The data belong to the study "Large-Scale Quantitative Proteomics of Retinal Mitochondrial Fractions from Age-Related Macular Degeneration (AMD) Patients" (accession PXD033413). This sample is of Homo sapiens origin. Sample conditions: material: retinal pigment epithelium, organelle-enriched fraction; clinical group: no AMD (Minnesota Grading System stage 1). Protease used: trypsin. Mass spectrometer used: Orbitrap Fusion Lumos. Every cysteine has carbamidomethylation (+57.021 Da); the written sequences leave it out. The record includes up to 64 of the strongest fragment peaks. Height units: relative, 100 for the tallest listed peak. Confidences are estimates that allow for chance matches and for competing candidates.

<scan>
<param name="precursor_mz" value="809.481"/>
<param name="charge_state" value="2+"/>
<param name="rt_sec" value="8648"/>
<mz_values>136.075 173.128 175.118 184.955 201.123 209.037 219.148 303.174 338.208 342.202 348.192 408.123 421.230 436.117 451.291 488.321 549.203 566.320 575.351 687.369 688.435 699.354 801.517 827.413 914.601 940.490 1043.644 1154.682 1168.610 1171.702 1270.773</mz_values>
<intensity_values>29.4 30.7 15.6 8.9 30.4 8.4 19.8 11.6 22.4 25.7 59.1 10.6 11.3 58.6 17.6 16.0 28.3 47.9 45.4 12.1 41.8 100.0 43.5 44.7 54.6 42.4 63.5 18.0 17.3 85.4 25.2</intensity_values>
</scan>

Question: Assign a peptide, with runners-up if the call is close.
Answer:
* SLFVQELLLSTLVR | 0.99

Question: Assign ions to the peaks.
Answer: 173.128 a2; 175.118 y1; 201.123 b2; 348.192 b3; 488.321 y4; 575.351 y5; 688.435 y6; 801.517 y7; 914.601 y8; 1043.644 y9; 1154.682 y10-NH3; 1171.702 y10; 1270.773 y11

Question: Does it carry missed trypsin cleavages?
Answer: No, none.

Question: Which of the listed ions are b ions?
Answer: b2 and b3.